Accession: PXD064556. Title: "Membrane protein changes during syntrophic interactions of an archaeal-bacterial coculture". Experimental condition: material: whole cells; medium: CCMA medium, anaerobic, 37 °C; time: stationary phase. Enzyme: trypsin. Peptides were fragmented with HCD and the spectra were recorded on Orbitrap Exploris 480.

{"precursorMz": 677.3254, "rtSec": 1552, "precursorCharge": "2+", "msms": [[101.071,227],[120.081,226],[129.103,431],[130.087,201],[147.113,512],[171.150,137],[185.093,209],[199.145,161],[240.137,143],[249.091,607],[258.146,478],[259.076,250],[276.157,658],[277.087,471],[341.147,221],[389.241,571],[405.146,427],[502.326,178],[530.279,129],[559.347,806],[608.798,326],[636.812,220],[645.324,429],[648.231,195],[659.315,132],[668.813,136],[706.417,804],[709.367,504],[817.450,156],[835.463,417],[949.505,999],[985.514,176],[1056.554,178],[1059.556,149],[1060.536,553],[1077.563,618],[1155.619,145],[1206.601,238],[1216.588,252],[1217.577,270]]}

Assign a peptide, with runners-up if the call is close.
M(ox)EQNEFGLIEK
Probability correct: 99%
Alternatives: none

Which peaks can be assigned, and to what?
101.071 immonium Q | 120.081 immonium F | 129.103 y1-18 | 130.087 y1-17 | 147.113 y1 | 249.091 a2 | 258.146 y2-18 | 259.076 b2-18 | 276.157 y2 | 277.087 b2 | 341.147 b3-64 | 389.241 y3 | 405.146 b3 | 502.326 y4 | 530.279 y9-18^2 | 559.347 y5 | 645.324 precursor-64^2 | 648.231 b5 | 668.813 precursor-17^2 | 706.417 y6 | 817.450 y7-18 | 835.463 y7 | 949.505 y8 | 1059.556 y9-18 | 1060.536 y9-17 | 1077.563 y9 | 1206.601 y10
Probable second peptide in the scan: VVVAYIPNEPPR, 2+, precursor 677.39. Ions: 199.145 b2 | 709.367 y6 | 985.514 y8 | 1056.554 y9 | 1155.619 y10